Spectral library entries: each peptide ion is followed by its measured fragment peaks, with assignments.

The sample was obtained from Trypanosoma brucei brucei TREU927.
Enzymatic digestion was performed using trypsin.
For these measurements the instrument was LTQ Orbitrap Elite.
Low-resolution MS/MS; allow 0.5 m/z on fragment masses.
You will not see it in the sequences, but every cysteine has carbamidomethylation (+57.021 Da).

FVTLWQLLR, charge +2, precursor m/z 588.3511
1002.64(0.10);
1001.69(0.03) b8+;
930.60(0.21) y7+ isotope;
929.60(1.00) y7+;
888.60(0.15) b7+;
828.55(0.13) y6+;
801.31(0.04);
775.49(0.06) b6+;
752.51(0.03);
745.72(0.06);
740.53(0.04);
716.47(0.10) y5+ isotope;
715.41(0.62) y5+;
710.45(0.05);
688.60(0.05);
655.11(0.06);
648.40(0.09);
647.73(0.05);
636.32(0.10);
619.39(0.03) a5+;
579.47(0.63) precursor-H2O++;
578.65(0.05);
577.21(0.06);
574.36(0.07);
571.37(0.04);
570.33(0.04);
559.73(0.10);
553.11(0.04);
548.22(0.06);
546.89(0.04);
543.35(0.06);
542.19(0.09);
538.55(0.08);
530.45(0.08) y4+ isotope;
529.35(0.26) y4+;
525.06(0.08);
515.35(0.03);
507.50(0.04);
488.26(0.04);
477.00(0.05);
475.39(0.04);
466.94(0.06);
465.48(0.07);
456.97(0.08);
456.23(0.07);
454.04(0.05);
444.33(0.06) b4-H2O+ isotope;
443.31(0.30) b4-H2O+;
434.49(0.03);
433.28(0.04) a4+;
401.35(0.15) y3+;
391.94(0.04);
362.31(0.04);
358.15(0.08) y5++;
356.16(0.03);
348.19(0.09) b3+;
330.17(0.08) b3-H2O+;
288.18(0.21) y2+;
247.11(0.27) b2+;
223.16(0.03);
220.20(0.06);
219.15(0.32) a2+;
187.21(0.03);
175.14(0.13) y1+
Certainty: high, 99%

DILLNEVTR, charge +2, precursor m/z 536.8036
968.58(0.03);
899.56(0.02) b8+ isotope;
898.67(0.04) b8+;
881.53(0.05) b8-NH3+;
845.57(0.24) y7+ isotope;
844.54(0.94) y7+;
797.55(0.07) b7+;
790.49(0.02);
780.44(0.09) b7-NH3+;
769.52(0.02) a7+;
752.40(0.02);
732.42(0.24) y6+ isotope;
731.50(0.78) y6+;
699.39(0.03) b6+ isotope;
698.48(0.08) b6+;
695.49(0.03);
692.72(0.02);
681.49(0.03) b6-NH3+;
676.50(0.03);
670.44(0.03) a6+;
647.55(0.02);
620.02(0.02);
619.35(0.20) y5+ isotope;
618.37(1.00) y5+;
605.58(0.02);
601.32(0.02) y5-NH3+;
561.41(0.04);
552.42(0.05) b5-NH3+;
528.13(0.21) precursor-H2O++;
525.25(0.09);
523.42(0.02);
519.98(0.07);
519.09(0.16);
505.23(0.02) y4+ isotope;
504.34(0.26) y4+;
494.30(0.02);
479.52(0.02);
470.12(0.02);
456.39(0.04) b4+ isotope;
455.26(0.47) b4+;
437.69(0.02);
427.38(0.04) a4+;
423.33(0.14);
422.73(0.60) y7++;
414.39(0.04);
410.46(0.05);
396.18(0.03);
375.17(0.14) y3+;
343.28(0.05);
342.14(0.51) b3+;
324.29(0.02) b3-H2O+;
314.22(0.02) a3+;
297.25(0.06);
296.29(0.02);
277.22(0.02);
276.23(0.26) y2+;
230.18(0.03);
229.16(0.60) b2+;
227.18(0.06);
202.05(0.05);
201.09(0.93) a2+;
199.26(0.02);
183.18(0.03);
175.18(0.07) y1+
Certainty: high, 99%

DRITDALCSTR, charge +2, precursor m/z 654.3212
1036.64(0.04) y9+;
1017.53(0.03);
930.00(0.04);
923.60(0.06) y8+;
837.66(0.02);
822.54(0.03) y7+;
785.55(0.04) b7+;
772.14(0.03);
771.29(0.03);
744.18(0.04);
743.27(0.04);
734.59(0.02);
709.33(0.02);
708.38(0.10) y6+ isotope;
707.39(0.38) y6+;
698.55(0.04);
697.69(0.05);
689.41(0.03) y6-H2O+;
665.43(0.05);
664.42(0.03);
646.48(0.03);
645.53(0.23);
644.49(0.28) a6+;
641.62(0.03);
640.65(0.03);
639.48(0.05);
638.52(0.06);
637.37(0.02) y5+ isotope;
636.47(0.17) y5+;
635.59(0.08);
633.54(0.03);
632.53(0.07);
631.58(0.02);
630.43(0.07);
629.36(0.14);
627.35(0.04);
625.21(0.03);
624.04(0.03);
623.00(0.06);
621.42(0.03);
620.56(0.06);
617.50(0.02);
615.34(0.03);
614.68(0.03);
609.45(0.02);
608.62(0.07);
607.55(0.02);
602.35(0.08) b5+ isotope;
601.30(0.29) b5+;
597.01(1.00) y10++;
595.94(0.18);
588.91(0.09);
587.73(0.05);
584.48(0.02);
579.42(0.03);
574.57(0.03);
561.43(0.03);
526.15(0.02);
523.31(0.03) y4+;
498.17(0.03);
486.25(0.05) b4+;
473.26(0.07);
272.15(0.03) b2+;
255.17(0.04) b2-NH3+
Certainty: high, 99%